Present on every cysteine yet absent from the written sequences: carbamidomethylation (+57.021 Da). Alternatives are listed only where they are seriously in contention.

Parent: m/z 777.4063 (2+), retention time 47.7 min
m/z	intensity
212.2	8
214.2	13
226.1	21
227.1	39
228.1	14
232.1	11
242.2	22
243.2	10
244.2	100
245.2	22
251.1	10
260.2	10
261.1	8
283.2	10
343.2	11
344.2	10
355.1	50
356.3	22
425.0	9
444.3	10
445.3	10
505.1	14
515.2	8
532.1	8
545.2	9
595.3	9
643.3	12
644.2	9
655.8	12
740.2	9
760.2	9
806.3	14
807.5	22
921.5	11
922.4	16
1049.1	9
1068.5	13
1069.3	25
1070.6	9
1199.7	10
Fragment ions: 244.2 is y_2 | 343.2 is y_3 | 444.3 is y_4 | 643.3 is y_6 | 806.3 is y_7 | 921.5 is y_8 | 1068.5 is y_9 | 1199.7 is y_10 | 227.1 is b_2 | 355.1 is b_3 | 226.1 is y_2-H2O
Peptide candidates:
* LIQMFDYAQTVPK | 0.99
Modified residues: none | Elemental formula: C72H112N16O20S | Mass error: +1.3 ppm | Bonds covered: 9 of 12 | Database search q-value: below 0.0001 | Protein: Uncharacterized protein YceG (yceG, O34809) | Residues: 445-457 | Species: Bacillus subtilis | Order taken from the database: A8-Q9, P12-K13

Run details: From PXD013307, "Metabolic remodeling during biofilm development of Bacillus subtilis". Sampled organism(s): Bacillus subtilis subsp. subtilis NCIB 3610 = ATCC 6051 = DSM 10. Sample details: strain: NCIB 3610; material: pellicle biofilm cells; time: 28 h. Peptides were produced with trypsin as the protease. Note that fragmentation was by HCD. MS2 resolution: low (0.5 m/z tolerance).